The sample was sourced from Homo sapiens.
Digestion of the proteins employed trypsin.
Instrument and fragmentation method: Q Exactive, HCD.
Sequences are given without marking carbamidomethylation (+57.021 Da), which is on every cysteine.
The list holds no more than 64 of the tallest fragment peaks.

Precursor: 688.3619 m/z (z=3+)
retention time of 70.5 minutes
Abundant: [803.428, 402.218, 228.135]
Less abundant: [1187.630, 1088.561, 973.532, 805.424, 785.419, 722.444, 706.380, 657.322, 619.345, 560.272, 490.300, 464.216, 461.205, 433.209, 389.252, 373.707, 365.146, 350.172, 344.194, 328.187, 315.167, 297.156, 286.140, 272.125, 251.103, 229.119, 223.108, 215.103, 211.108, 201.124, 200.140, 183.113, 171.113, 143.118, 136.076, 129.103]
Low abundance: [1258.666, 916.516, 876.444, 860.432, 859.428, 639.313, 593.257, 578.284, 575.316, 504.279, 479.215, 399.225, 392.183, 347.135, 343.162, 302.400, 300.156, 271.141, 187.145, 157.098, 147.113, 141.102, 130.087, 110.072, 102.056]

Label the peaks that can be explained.
147.113	y1
389.252	y2
490.300	y3
619.345	y4
706.380	y5
803.428	y6
402.218	y6++
916.516	y7
973.532	y8
1088.561	y9
1187.630	y10
1258.666	y11
228.135	b2
315.167	b3
876.444	b8
129.103	y1-H2O
130.087	y1-NH3
785.419	y6-H2O
211.108	b2-NH3
297.156	b3-H2O
461.205	b4-NH3
560.272	b5-NH3
859.428	b8-NH3
200.140	a2
143.118	VA-CO internal
171.113	VA internal
201.124	VE-CO internal
215.103	VD internal
223.108	SY-CO internal
229.119	VE internal
251.103	SY internal
272.125	VDG internal
286.140	AVD internal
300.156	EVA internal
328.187	VEV internal
343.162	AVDG internal
344.194	TK[+114.0429] internal
347.135	NSY-H2O internal
350.172	SYV internal
365.146	NSY internal
392.183	YVE internal
399.225	VEVA internal
464.216	NSYV internal
479.215	SYVE internal
657.322	PSETK[+114.0429] internal
102.056	imm. E
136.076	imm. Y

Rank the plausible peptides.
INSYVEVAVDGLPSETK[+114.0429]K
Probability: 99%

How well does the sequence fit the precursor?
Error +2.7 ppm vs. calculated m/z 688.3600.

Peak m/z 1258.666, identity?
Peak m/z 1258.666 -> y11: the last 11 residues (AVDGLPSETKK), charge 1+.